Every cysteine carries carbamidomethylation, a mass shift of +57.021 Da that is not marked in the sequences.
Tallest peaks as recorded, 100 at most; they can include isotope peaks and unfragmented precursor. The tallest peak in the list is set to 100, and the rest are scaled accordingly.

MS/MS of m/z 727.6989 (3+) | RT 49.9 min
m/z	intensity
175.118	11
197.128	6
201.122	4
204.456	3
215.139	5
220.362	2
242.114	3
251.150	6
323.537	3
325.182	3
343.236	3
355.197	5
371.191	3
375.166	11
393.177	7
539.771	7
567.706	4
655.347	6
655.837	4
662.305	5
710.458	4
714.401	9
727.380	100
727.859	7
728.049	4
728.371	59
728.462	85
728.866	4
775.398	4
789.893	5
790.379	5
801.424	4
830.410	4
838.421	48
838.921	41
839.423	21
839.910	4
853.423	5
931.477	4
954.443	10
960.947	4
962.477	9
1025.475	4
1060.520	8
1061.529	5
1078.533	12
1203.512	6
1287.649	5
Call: AGYTIPPGHQVCVSPTVNQR (0.90)
Modified residues: only the fixed ones | Theoretical neutral mass: 2180.0797 Da | Matched intensity: 31% | From protein: Lanosterol 14-alpha demethylase (CYP51A1, Q16850) | Species: Homo sapiens | Neutral mass: 2180.075 Da
Fragment assignments: [(175.118, "y1"), (197.128, "internal TI-H2O"), (201.122, "internal TV"), (215.139, "internal TI"), (375.166, "b4-H2O"), (393.177, "b4"), (789.893, "y14++"), (801.424, "y7"), (838.421, "y15++"), (838.921, "y15++ isotope"), (839.423, "y15++ 2nd isotope"), (1060.520, "y9"), (1061.529, "y9 isotope"), (1287.649, "y11")]

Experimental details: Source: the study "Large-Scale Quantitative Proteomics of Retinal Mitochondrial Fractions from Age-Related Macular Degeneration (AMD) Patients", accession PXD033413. Derived from Homo sapiens. Conditions of this sample: material: retinal pigment epithelium, organelle-enriched fraction; clinical group: early AMD (Minnesota Grading System stage 2). The proteins had been digested by trypsin. Run on Orbitrap Fusion Lumos.